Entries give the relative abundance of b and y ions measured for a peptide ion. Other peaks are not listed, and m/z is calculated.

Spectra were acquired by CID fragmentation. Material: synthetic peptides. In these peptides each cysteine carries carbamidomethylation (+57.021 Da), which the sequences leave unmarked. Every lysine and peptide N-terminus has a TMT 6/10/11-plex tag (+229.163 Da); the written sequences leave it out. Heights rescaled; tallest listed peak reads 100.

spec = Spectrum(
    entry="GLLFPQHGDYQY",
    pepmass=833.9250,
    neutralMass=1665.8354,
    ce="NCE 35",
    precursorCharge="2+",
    ms2={287.192: (1, "b1"), 310.140: (2, "y2"), 400.276: (7, "b2"), 473.203: (3, "y3"), 511.803: (8, "b7++"), 513.360: (21, "b3"), 540.314: (6, "b8++"), 588.230: (2, "y4"), 597.827: (37, "b9++"), 645.251: (1, "y5"), 660.428: (59, "b4"), 679.359: (30, "b10++"), 743.388: (100, "b11++"), 757.481: (2, "b5"), 782.310: (19, "y6"), 885.540: (30, "b6"), 1007.422: (39, "y8"), 1022.598: (22, "b7"), 1079.620: (3, "b8"), 1154.490: (9, "y9"), 1194.647: (8, "b9"), 1267.574: (2, "y10"), 1357.710: (5, "b10")}
)

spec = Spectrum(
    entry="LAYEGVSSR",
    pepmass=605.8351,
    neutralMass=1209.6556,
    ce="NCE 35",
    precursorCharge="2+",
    ms2={175.119: (5, "y1"), 262.151: (3, "y2"), 343.254: (40, "b1"), 349.183: (5, "y3"), 414.291: (33, "b2"), 448.251: (2, "y4"), 505.273: (100, "y5"), 577.355: (29, "b3"), 634.315: (15, "y6"), 706.397: (90, "b4"), 763.419: (45, "b5"), 797.379: (40, "y7"), 862.487: (57, "b6"), 868.416: (91, "y8"), 949.519: (26, "b7"), 1036.551: (14, "b8")}
)

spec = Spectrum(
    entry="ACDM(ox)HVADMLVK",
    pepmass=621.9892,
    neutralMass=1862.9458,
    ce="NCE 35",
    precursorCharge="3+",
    ms2={301.207: (1, "b1"), 376.276: (40, "y1"), 417.751: (1, "y5++"), 430.683: (33, "b5++"), 453.270: (2, "y6++"), 475.344: (63, "y2"), 480.217: (32, "b6++"), 515.736: (26, "b7++"), 571.334: (5, "y8++"), 573.250: (100, "b8++"), 576.265: (27, "b3"), 588.428: (33, "y3"), 638.770: (55, "b9++"), 644.851: (12, "y9++"), 695.312: (72, "b10++"), 702.365: (2, "y10++"), 719.469: (22, "y4"), 723.300: (8, "b4"), 744.846: (28, "b11++"), 782.380: (2, "y11++"), 834.496: (21, "y5"), 860.359: (6, "b5"), 905.533: (39, "y6"), 1004.601: (4, "y7")}
)

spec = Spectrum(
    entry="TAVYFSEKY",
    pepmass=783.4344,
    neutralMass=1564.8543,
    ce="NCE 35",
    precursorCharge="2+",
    ms2={331.218: (28, "b1"), 402.255: (52, "b2"), 501.323: (61, "b3"), 539.339: (45, "y2"), 618.329: (6, "y8++"), 664.387: (53, "b4"), 668.382: (19, "y3"), 692.897: (98, "b8++"), 755.414: (57, "y4"), 811.455: (26, "b5"), 898.487: (12, "b6"), 902.482: (57, "y5"), 1027.530: (29, "b7"), 1065.545: (100, "y6"), 1164.614: (35, "y7"), 1235.651: (35, "y8")}
)